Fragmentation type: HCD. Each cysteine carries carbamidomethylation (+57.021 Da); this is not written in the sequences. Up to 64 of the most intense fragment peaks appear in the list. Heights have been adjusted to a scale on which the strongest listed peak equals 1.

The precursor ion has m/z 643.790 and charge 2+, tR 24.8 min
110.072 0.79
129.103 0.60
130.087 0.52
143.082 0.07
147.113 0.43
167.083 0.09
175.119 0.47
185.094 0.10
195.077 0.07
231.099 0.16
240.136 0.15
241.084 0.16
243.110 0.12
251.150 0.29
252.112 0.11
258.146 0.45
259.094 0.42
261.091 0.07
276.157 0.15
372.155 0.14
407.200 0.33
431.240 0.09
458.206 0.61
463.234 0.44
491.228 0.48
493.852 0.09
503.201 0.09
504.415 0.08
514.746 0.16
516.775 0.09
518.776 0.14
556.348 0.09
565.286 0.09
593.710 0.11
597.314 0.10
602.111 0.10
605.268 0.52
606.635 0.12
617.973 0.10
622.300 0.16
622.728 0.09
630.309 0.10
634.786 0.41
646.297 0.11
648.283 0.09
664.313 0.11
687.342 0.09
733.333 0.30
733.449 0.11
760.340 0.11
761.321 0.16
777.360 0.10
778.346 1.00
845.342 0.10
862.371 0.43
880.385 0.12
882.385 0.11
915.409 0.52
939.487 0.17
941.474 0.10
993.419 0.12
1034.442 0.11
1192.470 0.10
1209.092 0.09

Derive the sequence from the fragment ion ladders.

The precursor at m/z 643.790, charge 2+, has a neutral mass of 1285.565 Da.

The y series goes from the C-terminus, and its starting value is water plus a proton (19.018):
y1 147.113: +128.095 = K
y2 276.157: +129.044 = a mass that would fit E
y3 407.200: +131.043 = M
y(n) 778.346: +371.146 = a gap (residues unknown)
y(n) 915.409: +137.063 = H
Gap from the last y ion to MH+: 371.16 = a gap (residues unknown)

b-ion ladder, read starting at the N-terminus, from a single proton (1.007):
b2 259.094: +258.087 = a mass that would fit E + E
b(n) 880.385: +621.291 = a gap (residues unknown)
Subtracting water and the last b ion from MH+: 388.18 = a gap (residues unknown)

The complement of y 915.409 lies 113.08 from b 259.094: L/I

Reading, N- to C-terminus: [258.087 Da]LH[371.146 Da]M[129.044 Da]K (unresolved stretches are given as masses). Mass does not tell L from I, so L stands for either.

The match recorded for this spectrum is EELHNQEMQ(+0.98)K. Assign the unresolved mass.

258.087: EE, 258.085 by calculation
371.146: NQE, 371.144 by calculation
129.044: Q(+0.98), 129.043 by calculation
Calculated mass 1285.561 Da; observed 1285.565 Da.

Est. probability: 0.99
Identified fragments:
- 778.346: y6
- 110.072: imm(H)
- 458.206: y7^2+
- 129.103: y1-H2O
- 915.409: y7
- 605.268: b5-H2O
- 130.087: y1-NH3
- 491.228: b4-H2O
- 258.146: y2-H2O
- 147.113: y1
- 862.371: b7-H2O
- 259.094: b2
- 634.786: precursor-H2O^2+
- 407.200: y3
- 733.333: b6-H2O
- 251.150: int LH
- 241.084: b2-H2O
- 514.746: y8^2+
- 761.321: y6-NH3
- 231.099: a2
- 276.157: y2
- 372.155: int NQE
- 243.110: int NQ
- 993.419: b8-H2O
- 880.385: b7
- 760.340: y6-H2O
- 252.112: int HN
- 646.297: y5-H2O
- 261.091: int EM